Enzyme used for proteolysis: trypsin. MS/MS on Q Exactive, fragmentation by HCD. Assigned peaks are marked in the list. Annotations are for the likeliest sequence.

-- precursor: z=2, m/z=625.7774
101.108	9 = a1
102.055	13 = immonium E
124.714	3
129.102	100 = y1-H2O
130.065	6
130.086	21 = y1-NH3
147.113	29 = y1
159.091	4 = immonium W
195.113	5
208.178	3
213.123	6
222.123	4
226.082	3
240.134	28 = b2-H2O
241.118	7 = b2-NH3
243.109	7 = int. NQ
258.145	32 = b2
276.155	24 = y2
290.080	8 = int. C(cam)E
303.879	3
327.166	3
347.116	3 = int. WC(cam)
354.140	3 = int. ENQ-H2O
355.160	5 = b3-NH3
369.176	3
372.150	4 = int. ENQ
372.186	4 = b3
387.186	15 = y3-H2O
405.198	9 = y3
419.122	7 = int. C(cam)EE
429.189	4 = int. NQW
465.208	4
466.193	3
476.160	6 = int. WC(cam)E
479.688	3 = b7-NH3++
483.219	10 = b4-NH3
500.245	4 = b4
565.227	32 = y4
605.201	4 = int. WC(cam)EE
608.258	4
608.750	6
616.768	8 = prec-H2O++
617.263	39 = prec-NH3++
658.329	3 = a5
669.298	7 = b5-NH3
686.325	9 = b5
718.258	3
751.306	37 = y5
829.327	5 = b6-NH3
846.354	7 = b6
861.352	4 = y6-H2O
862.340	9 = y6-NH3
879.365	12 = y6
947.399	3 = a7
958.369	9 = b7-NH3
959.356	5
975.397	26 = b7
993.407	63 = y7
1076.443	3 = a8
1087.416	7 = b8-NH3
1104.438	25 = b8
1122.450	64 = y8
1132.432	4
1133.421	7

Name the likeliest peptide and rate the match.
KENQWC(cam)EEK [99%]

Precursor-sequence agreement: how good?
The calculated value is m/z 625.7771, and the resulting error is +0.4 ppm.